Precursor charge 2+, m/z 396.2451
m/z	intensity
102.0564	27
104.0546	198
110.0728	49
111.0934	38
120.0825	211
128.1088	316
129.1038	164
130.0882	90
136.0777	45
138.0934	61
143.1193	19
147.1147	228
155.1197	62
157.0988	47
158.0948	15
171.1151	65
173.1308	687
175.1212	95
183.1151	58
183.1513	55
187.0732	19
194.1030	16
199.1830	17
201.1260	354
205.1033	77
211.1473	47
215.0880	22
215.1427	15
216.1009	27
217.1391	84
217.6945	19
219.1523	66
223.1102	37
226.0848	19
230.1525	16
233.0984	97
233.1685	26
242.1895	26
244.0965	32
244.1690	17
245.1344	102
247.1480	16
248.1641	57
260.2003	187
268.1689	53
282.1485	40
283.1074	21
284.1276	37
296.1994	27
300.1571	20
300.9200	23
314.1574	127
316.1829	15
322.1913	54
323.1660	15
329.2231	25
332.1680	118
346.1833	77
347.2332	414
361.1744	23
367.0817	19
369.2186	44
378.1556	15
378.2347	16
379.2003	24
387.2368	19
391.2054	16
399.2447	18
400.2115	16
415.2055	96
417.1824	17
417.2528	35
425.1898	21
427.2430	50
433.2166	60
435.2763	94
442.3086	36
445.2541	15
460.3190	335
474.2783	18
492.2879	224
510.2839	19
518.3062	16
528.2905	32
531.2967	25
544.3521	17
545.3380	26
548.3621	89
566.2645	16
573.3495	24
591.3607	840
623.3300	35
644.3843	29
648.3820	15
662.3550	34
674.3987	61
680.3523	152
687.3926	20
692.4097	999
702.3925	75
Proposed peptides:
#1 VTMLSLK	0.99
PTMs: none; Elemental formula: C35H66N8O10S; Theoretical neutral mass: 790.4623 Da; Mass error: +16.9 ppm; Intensity explained: 64%; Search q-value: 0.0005; Measured neutral mass: 790.476 Da
Labelled peaks: 147.11 -> y1+ | 260.20 -> y2+ | 347.23 -> y3+ | 460.32 -> y4+ | 591.36 -> y5+ | 692.41 -> y6+ | 201.13 -> b2+ | 332.17 -> b3+ | 445.25 -> b4+ | 129.10 -> y1-H2O+ | 130.09 -> y1-NH3+ | 242.19 -> y2-H2O+ | 329.22 -> y3-H2O+ | 442.31 -> y4-H2O+ | 573.35 -> y5-H2O+ | 674.40 -> y6-H2O+ | 183.12 -> b2-H2O+ | 314.16 -> b3-H2O+ | 427.24 -> b4-H2O+ | 173.13 -> a2+ | 387.24 -> parent-H2O++ | 205.10 -> TM-CO internal | 215.09 -> TM-H2O internal | 217.14 -> ML-CO internal | 233.10 -> TM internal | 245.13 -> ML internal | 346.18 -> TML internal | 433.22 -> TMLS internal | 104.05 -> imm(M)

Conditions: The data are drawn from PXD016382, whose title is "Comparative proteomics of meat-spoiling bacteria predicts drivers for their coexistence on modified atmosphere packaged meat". Sample details: material: bacterial cells; medium: meat simulation medium; time: exponential growth phase. Digestion: trypsin. The instrument was Q Exactive HF-X, and the fragmentation method was HCD.